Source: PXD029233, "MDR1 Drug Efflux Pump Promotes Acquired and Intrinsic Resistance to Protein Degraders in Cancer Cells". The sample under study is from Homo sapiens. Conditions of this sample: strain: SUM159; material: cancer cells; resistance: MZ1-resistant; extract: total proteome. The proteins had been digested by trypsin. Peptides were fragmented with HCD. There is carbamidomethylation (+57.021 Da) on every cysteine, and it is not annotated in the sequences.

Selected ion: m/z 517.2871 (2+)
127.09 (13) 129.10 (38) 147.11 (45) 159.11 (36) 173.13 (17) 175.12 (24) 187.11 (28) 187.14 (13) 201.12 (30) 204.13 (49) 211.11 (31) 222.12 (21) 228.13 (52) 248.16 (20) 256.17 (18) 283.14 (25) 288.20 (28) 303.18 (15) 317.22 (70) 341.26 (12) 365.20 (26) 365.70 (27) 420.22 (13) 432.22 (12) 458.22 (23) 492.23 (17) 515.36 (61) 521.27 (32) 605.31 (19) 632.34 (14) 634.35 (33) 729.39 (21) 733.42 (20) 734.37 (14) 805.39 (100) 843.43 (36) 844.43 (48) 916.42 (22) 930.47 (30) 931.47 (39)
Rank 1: KGFADIPTGK
ID confidence: probable
Modified residues: none | Calculated monoisotopic mass: 1032.5604 Da | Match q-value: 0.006 | Order not shown by the fragments: K1-I6
Peak labels:
129.10 y1-18
147.11 y1
187.11 y2-17
204.13 y2
365.20 b7^2
632.34 b6
729.39 b7